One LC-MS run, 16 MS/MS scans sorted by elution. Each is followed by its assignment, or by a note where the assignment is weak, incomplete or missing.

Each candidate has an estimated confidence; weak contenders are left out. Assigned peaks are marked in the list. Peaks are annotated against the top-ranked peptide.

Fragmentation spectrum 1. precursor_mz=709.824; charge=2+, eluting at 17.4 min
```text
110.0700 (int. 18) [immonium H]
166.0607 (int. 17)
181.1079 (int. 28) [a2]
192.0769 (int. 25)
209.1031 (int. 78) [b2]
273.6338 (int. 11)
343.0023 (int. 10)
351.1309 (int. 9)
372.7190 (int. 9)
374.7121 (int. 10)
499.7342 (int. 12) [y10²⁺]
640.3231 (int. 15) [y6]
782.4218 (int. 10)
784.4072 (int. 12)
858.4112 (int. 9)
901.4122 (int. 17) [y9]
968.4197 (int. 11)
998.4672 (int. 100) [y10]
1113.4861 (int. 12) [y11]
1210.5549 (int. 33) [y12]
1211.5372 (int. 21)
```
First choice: AHPDPSSSPSHGSR
ID confidence: 90%
Elemental formula: C57H87N21O22; Intensity explained: 67%; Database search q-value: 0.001; Neutral mass: 1417.633 Da

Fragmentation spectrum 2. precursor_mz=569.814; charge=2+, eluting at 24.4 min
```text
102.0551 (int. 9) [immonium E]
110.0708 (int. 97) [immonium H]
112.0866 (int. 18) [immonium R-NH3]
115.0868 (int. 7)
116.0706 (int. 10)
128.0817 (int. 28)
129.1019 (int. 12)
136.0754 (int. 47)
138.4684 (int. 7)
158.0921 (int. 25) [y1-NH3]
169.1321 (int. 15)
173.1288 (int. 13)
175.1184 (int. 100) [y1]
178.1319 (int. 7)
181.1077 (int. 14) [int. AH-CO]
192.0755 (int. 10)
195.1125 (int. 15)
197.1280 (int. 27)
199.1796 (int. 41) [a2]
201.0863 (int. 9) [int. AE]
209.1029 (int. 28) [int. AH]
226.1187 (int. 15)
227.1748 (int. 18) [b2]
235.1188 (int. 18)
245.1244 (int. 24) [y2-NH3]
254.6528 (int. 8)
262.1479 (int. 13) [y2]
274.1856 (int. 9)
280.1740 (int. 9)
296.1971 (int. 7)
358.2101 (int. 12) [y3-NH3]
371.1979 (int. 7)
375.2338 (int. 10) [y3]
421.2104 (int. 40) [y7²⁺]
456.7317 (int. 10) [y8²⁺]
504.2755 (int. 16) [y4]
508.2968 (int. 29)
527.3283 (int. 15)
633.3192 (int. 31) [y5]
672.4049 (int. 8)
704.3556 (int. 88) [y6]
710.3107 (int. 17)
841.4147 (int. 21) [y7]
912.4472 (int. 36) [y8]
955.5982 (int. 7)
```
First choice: LLAHAEELSR
ID confidence: 99%
Elemental formula: C49H83N15O16; Intensity explained: 66%; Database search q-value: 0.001; Neutral mass: 1137.613 Da

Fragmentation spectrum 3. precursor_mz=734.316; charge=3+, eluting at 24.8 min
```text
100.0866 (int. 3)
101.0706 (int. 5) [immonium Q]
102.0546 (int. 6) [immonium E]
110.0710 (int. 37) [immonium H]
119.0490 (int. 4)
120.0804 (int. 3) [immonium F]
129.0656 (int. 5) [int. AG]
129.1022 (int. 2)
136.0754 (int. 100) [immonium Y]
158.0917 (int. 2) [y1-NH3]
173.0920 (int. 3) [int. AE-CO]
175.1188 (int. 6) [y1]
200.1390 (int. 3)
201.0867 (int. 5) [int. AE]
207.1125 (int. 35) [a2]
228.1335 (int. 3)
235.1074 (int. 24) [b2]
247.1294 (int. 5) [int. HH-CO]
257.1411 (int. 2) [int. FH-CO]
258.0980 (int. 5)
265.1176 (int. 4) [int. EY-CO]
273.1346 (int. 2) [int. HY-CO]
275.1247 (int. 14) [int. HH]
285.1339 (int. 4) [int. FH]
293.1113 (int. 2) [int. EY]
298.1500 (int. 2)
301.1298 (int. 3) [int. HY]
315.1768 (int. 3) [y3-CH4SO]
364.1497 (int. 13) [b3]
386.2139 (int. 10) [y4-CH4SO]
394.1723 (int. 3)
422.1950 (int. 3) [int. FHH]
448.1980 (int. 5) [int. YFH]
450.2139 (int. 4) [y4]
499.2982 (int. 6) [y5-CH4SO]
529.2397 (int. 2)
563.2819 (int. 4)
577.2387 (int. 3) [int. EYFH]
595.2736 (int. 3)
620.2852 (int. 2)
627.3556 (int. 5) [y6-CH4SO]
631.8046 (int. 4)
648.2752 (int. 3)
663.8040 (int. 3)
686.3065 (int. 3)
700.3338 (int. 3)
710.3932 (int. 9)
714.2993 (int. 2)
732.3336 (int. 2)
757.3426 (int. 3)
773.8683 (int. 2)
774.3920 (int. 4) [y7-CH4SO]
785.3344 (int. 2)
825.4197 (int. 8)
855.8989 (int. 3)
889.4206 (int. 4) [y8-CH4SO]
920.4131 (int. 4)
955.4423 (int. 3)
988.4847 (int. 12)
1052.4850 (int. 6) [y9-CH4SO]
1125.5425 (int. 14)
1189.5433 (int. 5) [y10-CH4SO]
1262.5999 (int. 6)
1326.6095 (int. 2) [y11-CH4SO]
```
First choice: YAEYFHHHYDM[Oxidation]QLAGM[Oxidation]R
ID confidence: 90%
Elemental formula: C98H133N27O28S2; Intensity explained: 73%; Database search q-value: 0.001; Neutral mass: 2199.926 Da

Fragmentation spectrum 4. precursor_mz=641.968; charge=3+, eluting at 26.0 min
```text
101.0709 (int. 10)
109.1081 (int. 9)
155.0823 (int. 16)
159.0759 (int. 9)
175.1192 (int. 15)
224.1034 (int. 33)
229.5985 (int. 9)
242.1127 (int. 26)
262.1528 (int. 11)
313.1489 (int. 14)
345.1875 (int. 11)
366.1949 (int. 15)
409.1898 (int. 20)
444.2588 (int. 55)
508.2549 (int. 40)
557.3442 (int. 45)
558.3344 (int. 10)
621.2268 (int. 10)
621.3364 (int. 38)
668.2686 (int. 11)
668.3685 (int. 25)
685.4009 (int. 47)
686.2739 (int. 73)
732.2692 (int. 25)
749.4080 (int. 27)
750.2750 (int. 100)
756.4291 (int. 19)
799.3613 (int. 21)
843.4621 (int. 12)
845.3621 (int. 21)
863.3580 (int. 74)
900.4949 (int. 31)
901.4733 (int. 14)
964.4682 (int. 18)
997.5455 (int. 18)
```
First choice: no reliable match
Neutral mass: 1922.882 Da

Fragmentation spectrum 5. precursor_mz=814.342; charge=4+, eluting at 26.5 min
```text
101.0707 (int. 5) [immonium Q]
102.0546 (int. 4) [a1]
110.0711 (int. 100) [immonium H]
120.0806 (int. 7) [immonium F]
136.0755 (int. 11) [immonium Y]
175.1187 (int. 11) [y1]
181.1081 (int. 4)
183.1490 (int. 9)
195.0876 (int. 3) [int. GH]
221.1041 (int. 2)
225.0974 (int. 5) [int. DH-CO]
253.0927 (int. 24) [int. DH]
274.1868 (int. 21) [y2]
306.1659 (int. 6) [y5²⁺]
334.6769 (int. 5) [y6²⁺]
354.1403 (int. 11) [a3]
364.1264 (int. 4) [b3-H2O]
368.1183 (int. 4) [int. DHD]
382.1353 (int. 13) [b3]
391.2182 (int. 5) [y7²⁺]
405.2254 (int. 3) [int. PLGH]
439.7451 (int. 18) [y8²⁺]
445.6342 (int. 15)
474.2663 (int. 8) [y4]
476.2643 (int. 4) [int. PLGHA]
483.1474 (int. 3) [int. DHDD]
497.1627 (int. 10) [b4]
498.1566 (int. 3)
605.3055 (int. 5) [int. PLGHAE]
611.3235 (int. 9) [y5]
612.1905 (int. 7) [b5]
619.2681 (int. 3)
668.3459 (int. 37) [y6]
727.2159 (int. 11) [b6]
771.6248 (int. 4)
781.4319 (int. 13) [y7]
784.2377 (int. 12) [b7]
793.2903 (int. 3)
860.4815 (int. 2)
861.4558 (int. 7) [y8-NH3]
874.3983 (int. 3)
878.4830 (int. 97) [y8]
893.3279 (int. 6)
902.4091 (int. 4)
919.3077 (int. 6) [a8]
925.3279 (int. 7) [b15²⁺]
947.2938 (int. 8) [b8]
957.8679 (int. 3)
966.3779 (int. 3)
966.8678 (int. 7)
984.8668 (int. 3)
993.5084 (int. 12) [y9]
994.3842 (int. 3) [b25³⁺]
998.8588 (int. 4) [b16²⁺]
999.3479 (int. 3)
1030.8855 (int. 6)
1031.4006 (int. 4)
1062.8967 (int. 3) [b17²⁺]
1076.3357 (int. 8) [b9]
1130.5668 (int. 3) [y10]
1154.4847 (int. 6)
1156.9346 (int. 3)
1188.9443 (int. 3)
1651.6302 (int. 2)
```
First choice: [Acetyl]-SDHDDDGYEM[Oxidation]PDREEFQHDPLGHAEVR
ID confidence: 99%
Elemental formula: C135H192N40O53S; Intensity explained: 84%; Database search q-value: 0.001; Neutral mass: 3253.339 Da

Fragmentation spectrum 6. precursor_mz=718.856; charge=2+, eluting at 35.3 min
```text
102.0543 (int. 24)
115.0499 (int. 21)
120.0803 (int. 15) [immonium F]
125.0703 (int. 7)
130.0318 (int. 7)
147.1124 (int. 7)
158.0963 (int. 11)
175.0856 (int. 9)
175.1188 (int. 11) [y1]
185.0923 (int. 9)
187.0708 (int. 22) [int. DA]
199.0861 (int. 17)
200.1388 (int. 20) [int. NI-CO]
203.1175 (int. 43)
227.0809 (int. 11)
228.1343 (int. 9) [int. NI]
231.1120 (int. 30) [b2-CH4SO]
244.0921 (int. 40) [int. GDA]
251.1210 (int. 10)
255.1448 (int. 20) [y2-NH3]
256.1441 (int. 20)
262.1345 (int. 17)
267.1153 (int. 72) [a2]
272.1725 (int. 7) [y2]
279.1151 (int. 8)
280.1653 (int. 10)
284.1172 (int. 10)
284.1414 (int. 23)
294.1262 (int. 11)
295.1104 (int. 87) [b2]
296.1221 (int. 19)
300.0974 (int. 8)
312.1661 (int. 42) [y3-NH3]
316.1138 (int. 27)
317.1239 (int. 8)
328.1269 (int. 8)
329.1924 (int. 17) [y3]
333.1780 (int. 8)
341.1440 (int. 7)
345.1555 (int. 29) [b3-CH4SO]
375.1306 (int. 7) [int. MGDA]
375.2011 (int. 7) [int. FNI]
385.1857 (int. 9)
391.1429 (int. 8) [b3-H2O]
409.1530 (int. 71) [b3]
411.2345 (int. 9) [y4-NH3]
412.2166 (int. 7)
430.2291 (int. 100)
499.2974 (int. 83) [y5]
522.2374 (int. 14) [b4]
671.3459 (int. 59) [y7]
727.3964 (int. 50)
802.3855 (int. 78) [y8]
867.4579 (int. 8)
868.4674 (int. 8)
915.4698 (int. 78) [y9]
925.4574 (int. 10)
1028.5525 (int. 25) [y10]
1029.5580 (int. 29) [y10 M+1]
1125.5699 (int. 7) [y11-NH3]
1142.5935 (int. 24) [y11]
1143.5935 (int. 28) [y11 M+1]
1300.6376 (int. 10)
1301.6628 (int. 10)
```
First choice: M[Oxidation]FNILMGDAVGPR
ID confidence: 99%
Elemental formula: C62H101N17O18S2; Intensity explained: 62%; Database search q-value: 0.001; Species: Haloferax volcanii; Neutral mass: 1435.697 Da

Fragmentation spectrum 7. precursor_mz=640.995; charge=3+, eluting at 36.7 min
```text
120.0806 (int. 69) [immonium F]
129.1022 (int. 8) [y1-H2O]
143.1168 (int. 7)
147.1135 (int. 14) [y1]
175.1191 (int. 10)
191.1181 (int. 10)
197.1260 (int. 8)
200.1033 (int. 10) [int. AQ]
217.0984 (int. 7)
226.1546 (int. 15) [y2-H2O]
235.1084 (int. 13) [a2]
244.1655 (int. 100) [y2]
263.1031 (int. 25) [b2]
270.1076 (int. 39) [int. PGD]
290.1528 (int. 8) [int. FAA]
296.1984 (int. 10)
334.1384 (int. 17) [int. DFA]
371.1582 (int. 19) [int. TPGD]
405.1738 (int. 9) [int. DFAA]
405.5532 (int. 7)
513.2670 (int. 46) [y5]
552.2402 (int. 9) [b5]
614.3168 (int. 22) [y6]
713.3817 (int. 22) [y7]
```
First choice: FDFAAAQGLTSVVTPGDPK
ID confidence: 90%
Elemental formula: C87H133N21O28; Intensity explained: 88%; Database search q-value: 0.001; Neutral mass: 1919.963 Da

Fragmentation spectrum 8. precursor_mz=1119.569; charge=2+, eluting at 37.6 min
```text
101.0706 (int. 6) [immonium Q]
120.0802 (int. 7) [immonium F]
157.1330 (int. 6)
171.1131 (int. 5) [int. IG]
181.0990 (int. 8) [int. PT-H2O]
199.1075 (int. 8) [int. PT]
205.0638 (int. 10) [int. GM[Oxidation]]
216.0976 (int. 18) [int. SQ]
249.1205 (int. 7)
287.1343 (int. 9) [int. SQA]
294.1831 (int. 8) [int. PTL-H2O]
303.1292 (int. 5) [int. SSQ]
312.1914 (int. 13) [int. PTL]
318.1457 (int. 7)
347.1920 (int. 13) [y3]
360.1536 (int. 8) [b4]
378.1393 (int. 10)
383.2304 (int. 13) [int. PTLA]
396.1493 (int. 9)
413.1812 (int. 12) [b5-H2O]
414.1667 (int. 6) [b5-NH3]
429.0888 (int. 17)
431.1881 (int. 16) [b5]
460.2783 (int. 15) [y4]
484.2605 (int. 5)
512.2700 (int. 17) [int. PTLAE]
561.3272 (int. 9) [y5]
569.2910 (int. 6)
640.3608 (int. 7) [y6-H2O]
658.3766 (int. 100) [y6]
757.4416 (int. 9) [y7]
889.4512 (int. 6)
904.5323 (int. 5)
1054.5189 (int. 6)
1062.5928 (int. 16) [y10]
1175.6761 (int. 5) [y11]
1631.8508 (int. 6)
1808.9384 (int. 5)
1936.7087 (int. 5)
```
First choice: GSSQAIGM[Oxidation]VTDIGTFVPTLAEK
ID confidence: 90%
Elemental formula: C97H160N24O34S; Intensity explained: 78%; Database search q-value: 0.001; Neutral mass: 2237.123 Da

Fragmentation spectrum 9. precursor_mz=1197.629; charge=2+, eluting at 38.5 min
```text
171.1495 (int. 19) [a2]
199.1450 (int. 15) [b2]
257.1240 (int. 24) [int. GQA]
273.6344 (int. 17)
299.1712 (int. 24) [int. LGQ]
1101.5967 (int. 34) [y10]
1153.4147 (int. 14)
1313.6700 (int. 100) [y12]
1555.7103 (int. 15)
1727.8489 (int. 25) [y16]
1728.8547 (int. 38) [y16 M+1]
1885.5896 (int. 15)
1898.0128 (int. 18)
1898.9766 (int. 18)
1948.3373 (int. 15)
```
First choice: VVLGQAVGDELPDVVTENLEAAR
ID confidence: 60%
Neutral mass: 2393.243 Da

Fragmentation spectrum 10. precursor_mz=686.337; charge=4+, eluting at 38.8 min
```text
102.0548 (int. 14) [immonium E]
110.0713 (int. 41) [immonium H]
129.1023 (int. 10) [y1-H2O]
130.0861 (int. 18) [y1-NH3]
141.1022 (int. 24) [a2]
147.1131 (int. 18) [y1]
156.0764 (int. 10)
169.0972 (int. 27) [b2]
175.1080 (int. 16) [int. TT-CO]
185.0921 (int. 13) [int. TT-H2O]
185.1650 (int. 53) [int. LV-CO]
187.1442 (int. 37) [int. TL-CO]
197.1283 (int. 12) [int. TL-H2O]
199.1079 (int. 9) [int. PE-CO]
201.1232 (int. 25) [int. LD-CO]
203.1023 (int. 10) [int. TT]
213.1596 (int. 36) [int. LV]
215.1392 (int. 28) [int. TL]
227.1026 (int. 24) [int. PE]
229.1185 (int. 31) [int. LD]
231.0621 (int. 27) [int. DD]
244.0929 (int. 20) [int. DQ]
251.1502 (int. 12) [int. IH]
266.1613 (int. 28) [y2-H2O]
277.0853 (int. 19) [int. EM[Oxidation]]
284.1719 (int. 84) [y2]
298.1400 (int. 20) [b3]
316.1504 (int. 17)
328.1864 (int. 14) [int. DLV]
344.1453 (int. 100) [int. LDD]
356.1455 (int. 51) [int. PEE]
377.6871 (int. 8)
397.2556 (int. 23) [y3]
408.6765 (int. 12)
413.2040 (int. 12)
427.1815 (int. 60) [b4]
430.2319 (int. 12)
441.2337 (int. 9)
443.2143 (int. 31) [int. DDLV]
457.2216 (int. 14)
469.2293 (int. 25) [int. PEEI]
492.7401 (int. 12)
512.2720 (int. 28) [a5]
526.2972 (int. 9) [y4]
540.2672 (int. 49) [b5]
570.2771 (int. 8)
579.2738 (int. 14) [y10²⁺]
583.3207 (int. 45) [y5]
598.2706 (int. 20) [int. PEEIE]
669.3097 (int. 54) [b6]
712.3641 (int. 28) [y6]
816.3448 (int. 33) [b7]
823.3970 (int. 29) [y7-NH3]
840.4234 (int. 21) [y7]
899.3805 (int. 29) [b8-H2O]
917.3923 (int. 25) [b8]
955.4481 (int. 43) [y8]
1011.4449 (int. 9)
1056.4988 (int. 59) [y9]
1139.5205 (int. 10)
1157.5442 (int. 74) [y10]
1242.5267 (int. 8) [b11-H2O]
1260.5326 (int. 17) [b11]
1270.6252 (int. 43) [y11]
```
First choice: APEEIEM[Oxidation]TLDDLVLTTDQEGEIHK
ID confidence: 90%
Elemental formula: C116H188N28O46S; Intensity explained: 92%; Neutral mass: 2741.319 Da

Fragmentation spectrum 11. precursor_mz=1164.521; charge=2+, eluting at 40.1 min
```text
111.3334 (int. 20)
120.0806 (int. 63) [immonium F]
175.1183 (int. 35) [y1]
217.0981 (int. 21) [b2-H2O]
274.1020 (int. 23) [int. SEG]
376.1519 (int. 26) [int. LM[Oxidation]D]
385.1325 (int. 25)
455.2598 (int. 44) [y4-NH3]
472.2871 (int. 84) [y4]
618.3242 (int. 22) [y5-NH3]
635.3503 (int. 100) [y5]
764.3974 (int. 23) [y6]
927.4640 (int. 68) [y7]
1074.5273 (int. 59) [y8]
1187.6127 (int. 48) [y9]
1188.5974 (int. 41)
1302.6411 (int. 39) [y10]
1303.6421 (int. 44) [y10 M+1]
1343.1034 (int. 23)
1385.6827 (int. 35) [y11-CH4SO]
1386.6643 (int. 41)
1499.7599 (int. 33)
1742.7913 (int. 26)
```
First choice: FSEGTDELM[Oxidation]DLFYEYPSLR
ID confidence: 90%
Elemental formula: C105H150N22O36S; Intensity explained: 78%; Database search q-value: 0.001; Neutral mass: 2327.027 Da

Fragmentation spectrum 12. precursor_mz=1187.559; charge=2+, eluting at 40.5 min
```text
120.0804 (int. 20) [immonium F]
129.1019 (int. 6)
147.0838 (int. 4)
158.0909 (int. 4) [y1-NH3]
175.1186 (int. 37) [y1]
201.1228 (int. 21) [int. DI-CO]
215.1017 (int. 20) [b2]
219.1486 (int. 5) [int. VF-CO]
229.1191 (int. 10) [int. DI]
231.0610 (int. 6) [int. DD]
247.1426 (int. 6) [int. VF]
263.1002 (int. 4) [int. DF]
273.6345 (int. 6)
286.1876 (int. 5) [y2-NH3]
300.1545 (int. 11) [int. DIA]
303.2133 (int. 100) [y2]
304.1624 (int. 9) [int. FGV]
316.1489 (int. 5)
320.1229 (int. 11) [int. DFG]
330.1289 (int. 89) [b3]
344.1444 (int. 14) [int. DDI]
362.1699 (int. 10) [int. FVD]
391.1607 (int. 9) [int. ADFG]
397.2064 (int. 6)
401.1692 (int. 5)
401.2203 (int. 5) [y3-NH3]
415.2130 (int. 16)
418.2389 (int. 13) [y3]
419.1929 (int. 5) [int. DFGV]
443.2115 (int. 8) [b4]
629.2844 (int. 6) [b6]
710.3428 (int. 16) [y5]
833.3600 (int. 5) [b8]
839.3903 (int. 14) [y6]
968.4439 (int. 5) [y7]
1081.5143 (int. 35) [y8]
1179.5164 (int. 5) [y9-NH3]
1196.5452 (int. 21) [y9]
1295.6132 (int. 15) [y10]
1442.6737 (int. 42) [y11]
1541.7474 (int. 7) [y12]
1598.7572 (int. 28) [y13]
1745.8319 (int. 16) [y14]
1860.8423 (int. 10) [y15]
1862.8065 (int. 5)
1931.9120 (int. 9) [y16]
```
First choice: VDDIADFGVFVDLEEYEDKR
ID confidence: 99%
Elemental formula: C106H156N24O38; Intensity explained: 92%; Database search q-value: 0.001; Species: Haloferax volcanii; Neutral mass: 2373.103 Da

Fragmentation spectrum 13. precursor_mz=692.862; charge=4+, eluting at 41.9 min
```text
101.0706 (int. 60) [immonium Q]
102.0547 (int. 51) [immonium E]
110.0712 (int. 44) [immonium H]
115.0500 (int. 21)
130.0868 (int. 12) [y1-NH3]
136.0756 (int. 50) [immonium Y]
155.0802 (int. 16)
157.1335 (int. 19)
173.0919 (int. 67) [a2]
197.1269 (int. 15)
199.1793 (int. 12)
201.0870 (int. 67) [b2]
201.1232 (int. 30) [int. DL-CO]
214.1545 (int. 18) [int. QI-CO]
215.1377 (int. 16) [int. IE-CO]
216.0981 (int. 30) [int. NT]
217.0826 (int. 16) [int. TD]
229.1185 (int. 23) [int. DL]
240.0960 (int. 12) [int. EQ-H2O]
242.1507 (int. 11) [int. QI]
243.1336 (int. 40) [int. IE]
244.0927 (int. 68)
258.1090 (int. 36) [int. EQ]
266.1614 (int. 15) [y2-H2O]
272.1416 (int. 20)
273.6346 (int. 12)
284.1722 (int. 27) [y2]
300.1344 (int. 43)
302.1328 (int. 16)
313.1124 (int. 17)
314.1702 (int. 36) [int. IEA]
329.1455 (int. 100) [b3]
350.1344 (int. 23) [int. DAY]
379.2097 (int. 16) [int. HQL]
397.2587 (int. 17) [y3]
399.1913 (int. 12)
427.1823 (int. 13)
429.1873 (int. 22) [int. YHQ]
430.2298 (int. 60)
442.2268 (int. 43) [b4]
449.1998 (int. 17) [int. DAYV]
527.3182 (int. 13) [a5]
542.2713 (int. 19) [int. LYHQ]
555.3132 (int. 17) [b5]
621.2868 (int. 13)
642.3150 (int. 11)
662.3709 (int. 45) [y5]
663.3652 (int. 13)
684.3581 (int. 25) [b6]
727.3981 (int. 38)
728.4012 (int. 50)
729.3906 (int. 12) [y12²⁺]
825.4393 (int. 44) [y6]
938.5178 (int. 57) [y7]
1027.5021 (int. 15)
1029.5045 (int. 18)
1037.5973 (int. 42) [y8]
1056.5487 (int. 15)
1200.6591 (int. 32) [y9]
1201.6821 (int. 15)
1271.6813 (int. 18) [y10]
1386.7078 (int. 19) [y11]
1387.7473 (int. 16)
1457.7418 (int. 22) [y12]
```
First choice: AEQIIEALNTDLADAYVLYHQLHK
ID confidence: 99%
Elemental formula: C125H194N32O39; Intensity explained: 70%; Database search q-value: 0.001; Neutral mass: 2767.419 Da

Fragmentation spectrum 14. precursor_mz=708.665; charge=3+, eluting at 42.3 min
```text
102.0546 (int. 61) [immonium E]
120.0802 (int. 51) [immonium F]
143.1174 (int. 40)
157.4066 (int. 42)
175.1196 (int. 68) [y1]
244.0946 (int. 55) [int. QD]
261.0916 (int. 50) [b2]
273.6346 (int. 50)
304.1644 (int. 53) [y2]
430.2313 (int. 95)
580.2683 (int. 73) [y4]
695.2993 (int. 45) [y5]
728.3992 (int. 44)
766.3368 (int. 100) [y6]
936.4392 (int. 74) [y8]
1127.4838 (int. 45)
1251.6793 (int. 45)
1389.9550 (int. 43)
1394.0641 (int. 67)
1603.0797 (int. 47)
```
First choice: MELTQDDLLEAVADFEER
ID confidence: 90%
Elemental formula: C90H142N22O35S; Intensity explained: 55%; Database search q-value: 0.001; Neutral mass: 2122.973 Da

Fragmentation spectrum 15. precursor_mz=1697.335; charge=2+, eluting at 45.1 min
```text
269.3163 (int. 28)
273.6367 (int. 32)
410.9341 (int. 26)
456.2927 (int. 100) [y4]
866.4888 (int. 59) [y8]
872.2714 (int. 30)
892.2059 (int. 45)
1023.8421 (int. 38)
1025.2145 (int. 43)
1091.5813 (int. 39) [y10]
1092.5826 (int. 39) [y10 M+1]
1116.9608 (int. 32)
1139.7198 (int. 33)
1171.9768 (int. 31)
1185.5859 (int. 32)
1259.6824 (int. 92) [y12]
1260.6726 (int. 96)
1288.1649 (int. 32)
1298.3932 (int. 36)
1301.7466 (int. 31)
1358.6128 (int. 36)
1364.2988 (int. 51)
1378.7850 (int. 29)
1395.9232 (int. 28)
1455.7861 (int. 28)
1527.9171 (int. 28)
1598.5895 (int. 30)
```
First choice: SDNTSWYDGDILLEALNNLPAPQPPTDAPLR
ID confidence: 60%
Neutral mass: 3392.655 Da

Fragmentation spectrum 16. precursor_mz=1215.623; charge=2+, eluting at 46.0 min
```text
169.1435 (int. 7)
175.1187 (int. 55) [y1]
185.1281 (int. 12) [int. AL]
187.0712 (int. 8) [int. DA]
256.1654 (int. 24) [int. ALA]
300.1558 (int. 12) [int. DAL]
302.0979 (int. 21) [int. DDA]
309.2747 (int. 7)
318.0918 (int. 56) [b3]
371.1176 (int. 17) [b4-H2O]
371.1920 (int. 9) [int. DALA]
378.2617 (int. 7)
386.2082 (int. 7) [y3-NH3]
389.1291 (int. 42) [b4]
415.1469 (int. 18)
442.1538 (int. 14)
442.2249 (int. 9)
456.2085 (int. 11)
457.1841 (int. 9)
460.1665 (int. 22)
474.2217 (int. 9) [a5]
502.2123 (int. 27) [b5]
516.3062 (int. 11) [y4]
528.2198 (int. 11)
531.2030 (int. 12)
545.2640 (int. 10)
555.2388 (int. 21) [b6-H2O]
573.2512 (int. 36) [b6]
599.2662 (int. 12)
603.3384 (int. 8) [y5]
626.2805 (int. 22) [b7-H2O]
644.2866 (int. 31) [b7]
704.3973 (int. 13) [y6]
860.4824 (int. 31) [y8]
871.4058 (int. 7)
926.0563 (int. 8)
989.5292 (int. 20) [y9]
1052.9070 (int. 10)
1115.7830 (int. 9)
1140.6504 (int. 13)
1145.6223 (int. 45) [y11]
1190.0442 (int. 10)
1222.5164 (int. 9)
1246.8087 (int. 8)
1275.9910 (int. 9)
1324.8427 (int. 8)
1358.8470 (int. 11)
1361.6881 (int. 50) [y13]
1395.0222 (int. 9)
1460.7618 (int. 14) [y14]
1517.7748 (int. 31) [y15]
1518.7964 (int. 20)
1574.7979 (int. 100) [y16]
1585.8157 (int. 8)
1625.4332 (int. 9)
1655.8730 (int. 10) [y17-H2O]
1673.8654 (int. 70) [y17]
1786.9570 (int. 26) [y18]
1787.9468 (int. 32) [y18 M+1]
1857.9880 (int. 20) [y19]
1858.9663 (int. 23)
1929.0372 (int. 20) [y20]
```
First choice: SDDALAAIVGGVSEGVEGVTSILDR
ID confidence: 99%
Elemental formula: C102H172N28O40; Intensity explained: 74%; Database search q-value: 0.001; Species: Haloferax volcanii; Neutral mass: 2429.231 Da

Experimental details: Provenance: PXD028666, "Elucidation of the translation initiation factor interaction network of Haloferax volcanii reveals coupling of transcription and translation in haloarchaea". The sample was prepared from Haloferax volcanii. The study maps the protein-protein interaction network of archaeal translation initiation factors and RNA polymerase subunits in Haloferax volcanii. N-terminally His6-tagged baits were overproduced in deletion or wild-type strains, affinity isolated under high salt, and co-isolated proteins identified by LC-MS/MS, with DHFR-overproducing and empty-vector strains as negative controls, in three biological replicates. The sample: material: cytoplasmic extract, nickel affinity eluate; extract: His6-tag co-affinity isolation, tryptic digest. Digestion enzyme: trypsin. Instrument: LTQ Orbitrap Velos (fragmentation by HCD).